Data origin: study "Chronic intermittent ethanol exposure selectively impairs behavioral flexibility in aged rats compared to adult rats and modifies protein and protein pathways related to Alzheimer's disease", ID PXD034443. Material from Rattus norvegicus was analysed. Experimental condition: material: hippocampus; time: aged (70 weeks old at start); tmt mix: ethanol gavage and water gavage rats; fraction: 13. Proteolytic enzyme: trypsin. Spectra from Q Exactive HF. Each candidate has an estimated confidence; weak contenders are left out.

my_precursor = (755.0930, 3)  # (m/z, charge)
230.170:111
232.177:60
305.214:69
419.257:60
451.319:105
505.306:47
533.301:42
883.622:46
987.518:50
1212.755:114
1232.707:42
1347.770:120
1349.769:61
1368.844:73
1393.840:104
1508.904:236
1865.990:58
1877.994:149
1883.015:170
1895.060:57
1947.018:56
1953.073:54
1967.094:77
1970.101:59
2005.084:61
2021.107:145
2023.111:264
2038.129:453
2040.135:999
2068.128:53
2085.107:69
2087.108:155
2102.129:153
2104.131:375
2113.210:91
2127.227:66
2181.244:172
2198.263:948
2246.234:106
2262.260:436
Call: [TMTpro]-NNM[Oxidation]QSGVNNTK[TMTpro]K[TMTpro]
Estimated probability: 90%
Modifications: a TMTpro tag on the N-terminus, oxidation on M3, a TMTpro tag on K11 and a TMTpro tag on K12; Intensity explained: 9%; Bond coverage: 6 of 11; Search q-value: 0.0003; Species: Rattus norvegicus
Labelled peaks: tag ion (305.214) | b(1) (419.257) | y(1) (451.319) | a(2) (505.306) | b(2) (533.301) | y(2) (883.622) | b(7)-64 (987.518) | y(5) (1212.755) | y(7) (1368.844)